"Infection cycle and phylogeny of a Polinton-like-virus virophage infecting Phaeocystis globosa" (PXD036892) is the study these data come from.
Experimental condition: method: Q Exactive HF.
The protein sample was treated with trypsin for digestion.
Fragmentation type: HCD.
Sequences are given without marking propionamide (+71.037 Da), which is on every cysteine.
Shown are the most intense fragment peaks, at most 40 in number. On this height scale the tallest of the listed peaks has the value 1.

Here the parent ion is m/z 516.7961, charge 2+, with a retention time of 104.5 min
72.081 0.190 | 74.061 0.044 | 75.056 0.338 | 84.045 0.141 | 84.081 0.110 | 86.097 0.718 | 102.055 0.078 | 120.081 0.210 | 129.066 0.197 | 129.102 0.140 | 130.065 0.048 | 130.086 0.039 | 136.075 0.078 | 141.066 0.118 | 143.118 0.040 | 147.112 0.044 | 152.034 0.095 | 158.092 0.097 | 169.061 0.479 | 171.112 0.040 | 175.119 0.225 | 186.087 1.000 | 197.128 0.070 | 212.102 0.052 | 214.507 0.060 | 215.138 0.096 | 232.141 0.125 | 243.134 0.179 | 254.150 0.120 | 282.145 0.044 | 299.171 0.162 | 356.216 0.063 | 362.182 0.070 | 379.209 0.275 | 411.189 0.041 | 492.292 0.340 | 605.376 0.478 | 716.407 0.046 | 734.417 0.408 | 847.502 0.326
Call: GQLELLFGR, probability 0.99
Modifications: none; Theoretical neutral mass: 1031.5764 Da; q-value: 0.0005; From protein: Protoporphyrinogen oxidase (PANT1444_LOCUS7479, A0A7S0EFG3); Position in protein: 162-170; Residues whose order the peaks leave open: G1-Q2
Fragment matches:
* 84.045 = imm(E-H2O)
* 86.097 = imm(L/I)
* 102.055 = imm(E)
* 120.081 = imm(F)
* 158.092 = a2
* 169.061 = b2-NH3
* 175.119 = y1
* 186.087 = b2
* 215.138 = internal LE-CO
* 232.141 = y2
* 243.134 = internal LE
* 282.145 = b3-NH3
* 299.171 = b3
* 356.216 = internal LEL
* 362.182 = y3-NH3
* 379.209 = y3
* 411.189 = b4-NH3
* 492.292 = y4
* 605.376 = y5
* 716.407 = y6-H2O
* 734.417 = y6
* 847.502 = y7